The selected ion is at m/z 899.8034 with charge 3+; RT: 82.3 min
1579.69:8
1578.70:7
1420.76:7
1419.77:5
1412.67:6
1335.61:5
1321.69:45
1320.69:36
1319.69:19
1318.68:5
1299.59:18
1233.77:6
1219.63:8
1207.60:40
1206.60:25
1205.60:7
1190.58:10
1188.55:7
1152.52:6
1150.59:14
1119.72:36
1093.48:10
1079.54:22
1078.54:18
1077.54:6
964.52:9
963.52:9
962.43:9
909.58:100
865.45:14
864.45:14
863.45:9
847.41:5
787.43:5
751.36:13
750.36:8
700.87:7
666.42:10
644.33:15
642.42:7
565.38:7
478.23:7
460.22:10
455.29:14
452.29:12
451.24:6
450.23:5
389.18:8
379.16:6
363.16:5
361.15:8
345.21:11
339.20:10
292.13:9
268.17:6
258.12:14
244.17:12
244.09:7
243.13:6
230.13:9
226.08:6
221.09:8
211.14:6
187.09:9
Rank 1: AWSGFGGALDMLEENPLPAVAIITPK (probable, 90%)
Modified residues: none
Chemical formula: C124H193N29O36S
Theoretical neutral mass: 2696.3884 Da
Error: -0.0 ppm
Backbone bonds with an ion: 10 of 25
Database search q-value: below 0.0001
Protein: Cell division protein FtsX (ftsX, A0A6L9JT78)
Protein positions: 126-151
Organism: Photorhabdus laumondii
Residues whose order the peaks leave open: A1-W2, S3-L9, D10-M11, L12-E13, P16-L17, P18-V20, A21-I23, P25-K26
Ions assigned:
y9	909.58
y11	1119.72
y9++	455.29
b2	258.12
y2	244.17
int. PAVAI	452.29
y3	345.21
int. PAVA	339.20
b11	1093.48
int. SGF	292.13
a2	230.13
b15 isotope	1579.69
y6	642.42
b15	1578.70
int. PAVAII	565.38
b12-H2O	1188.55
int. PAV	268.17
y12	1233.77
b13	1335.61
b9	847.41

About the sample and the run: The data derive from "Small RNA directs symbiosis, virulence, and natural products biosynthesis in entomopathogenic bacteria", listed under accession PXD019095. Sample from Photorhabdus laumondii. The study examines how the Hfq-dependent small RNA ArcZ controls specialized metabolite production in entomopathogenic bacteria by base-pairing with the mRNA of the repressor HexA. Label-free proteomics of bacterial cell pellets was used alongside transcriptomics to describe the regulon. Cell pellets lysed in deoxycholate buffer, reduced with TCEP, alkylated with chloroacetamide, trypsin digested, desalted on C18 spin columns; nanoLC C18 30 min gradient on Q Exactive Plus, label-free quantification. Proteins were subjected to digestion with trypsin.